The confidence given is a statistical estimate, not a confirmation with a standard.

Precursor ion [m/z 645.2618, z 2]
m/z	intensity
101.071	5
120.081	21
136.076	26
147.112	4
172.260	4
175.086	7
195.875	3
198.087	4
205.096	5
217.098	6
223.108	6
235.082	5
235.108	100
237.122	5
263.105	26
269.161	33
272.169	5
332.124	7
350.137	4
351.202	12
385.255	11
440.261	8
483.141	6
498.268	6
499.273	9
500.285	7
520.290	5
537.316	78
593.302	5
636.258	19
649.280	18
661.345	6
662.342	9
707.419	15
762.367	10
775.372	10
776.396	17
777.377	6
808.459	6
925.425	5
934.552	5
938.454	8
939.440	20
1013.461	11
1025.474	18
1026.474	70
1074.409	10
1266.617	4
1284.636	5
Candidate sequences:
- QSC(mmts)YLC(mmts)DLPR (very high)
Modified residues: methylthio (MMTS) blocking on C3 and methylthio (MMTS) blocking on C6; Monoisotopic mass: 1288.5073 Da; Explained intensity: 17%; Backbone bonds with an ion: 7 of 9; Precursor neutral mass: 1288.509 Da
Peak assignments: a(1) 101.071, immonium Y 136.076, b(2)-H2O 198.087, y(2) 272.169, y(3) 385.255, y(4) 500.285, p-H2O 2+ 636.258, y(5) 649.280, y(6) 762.367, y(7) 925.425, y(8) 1074.409

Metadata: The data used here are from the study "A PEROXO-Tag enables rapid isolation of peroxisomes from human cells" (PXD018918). The sample was taken from Homo sapiens. Recorded for this sample: strain: HEK293T; material: whole-cell lysate; extract: none (whole-cell digest); pool: Control-PEROXO and HA-PEROXO cells combined, high pH fractionated. Proteins were subjected to digestion with trypsin. Instrument of acquisition: Q Exactive HF-X.